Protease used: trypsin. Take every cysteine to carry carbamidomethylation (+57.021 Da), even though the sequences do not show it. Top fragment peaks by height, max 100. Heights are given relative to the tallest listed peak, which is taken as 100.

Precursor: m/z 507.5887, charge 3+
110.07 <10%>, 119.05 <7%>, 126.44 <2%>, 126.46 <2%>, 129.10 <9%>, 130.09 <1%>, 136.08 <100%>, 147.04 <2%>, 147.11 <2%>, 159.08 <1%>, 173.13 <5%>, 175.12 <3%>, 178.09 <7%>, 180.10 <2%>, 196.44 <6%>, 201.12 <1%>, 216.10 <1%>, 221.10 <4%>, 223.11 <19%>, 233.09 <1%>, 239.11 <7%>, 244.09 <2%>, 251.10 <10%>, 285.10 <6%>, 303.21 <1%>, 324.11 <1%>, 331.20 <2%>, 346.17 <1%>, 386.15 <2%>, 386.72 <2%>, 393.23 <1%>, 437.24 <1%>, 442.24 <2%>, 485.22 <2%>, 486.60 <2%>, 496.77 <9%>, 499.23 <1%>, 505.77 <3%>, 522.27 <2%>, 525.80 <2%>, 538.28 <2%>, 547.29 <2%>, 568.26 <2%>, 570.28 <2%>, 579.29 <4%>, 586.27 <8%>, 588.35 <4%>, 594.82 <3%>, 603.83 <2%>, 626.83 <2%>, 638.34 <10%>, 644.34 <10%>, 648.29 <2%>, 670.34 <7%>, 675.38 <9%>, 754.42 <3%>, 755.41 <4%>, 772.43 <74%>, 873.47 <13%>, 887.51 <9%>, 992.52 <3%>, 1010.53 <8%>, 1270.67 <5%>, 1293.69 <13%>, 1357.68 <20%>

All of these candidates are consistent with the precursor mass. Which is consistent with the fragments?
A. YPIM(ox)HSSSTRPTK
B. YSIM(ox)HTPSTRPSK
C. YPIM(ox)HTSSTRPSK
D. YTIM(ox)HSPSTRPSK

Option B. The number of matched b and y ions is 2 for A, 15 for B, 5 for C and 7 for D.

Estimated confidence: very high
Fragment assignments:
110.07 → immonium H
129.10 → y1-H2O
130.09 → y1-NH3
136.08 → immonium Y
147.11 → y1
173.13 → int(SI-CO)
201.12 → int(SI)
221.10 → int(HT-H2O)
223.11 → a2
233.09 → b2-H2O
239.11 → int(HT)
251.10 → b2
285.10 → int(M(ox)H)
331.20 → y3
346.17 → b3-H2O
386.15 → int(M(ox)HT)
386.72 → y7²⁺
437.24 → y8²⁺
442.24 → int(PSTR)
485.22 → int(SIM(ox)H)
496.77 → y9-H2O²⁺
505.77 → y9²⁺
547.29 → y10-CH4SO²⁺
570.28 → y10-H2O²⁺
579.29 → y10²⁺
588.35 → y5
626.83 → y11-H2O²⁺
648.29 → b5
670.34 → y12-H2O²⁺
675.38 → y6
754.42 → y7-H2O
755.41 → y7-NH3
772.43 → y7
873.47 → y8
992.52 → y9-H2O
1010.53 → y9
1270.67 → y11
1293.69 → y12-CH4SO
1357.68 → y12